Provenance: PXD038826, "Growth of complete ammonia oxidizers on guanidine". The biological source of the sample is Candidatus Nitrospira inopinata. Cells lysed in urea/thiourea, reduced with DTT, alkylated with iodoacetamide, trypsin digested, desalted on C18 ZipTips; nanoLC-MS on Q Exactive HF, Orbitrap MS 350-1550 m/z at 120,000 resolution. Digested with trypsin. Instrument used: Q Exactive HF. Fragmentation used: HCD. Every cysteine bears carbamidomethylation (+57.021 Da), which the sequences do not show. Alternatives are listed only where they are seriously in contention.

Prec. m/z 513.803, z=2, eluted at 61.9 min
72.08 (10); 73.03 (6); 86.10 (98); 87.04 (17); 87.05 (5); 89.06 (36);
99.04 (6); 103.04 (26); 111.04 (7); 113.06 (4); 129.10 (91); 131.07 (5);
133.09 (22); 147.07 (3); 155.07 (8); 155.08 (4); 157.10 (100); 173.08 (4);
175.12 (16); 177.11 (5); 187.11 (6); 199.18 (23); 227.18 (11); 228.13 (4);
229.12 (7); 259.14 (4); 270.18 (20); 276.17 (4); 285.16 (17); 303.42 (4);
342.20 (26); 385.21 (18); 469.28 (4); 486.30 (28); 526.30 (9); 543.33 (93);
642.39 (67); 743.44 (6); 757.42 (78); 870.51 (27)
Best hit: (carb)-LLDVGPLTR, 0.90
Monoisotopic mass: 1025.5869 Da
Bond coverage: 7 of 8
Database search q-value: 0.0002
From protein: Bifunctional purine biosynthesis protein PurH (purH, A0A0S4KW79)
Location: 353-361
Protein's organism: Candidatus Nitrospira
Observed mass: 1025.591 Da
Order not fixed by the main ion series: P6-L7
Ion assignments:
ion	m/z
immonium V	72.08
immonium L/I	86.10
a1	129.10
int GP	155.08
b1	157.10
y1	175.12
int LD	229.12
y2-NH3	259.14
b2	270.18
y2	276.17
b3	385.21
y4-NH3	469.28
y4	486.30
y5-NH3	526.30
y5	543.33
y6	642.39
y7	757.42
y8	870.51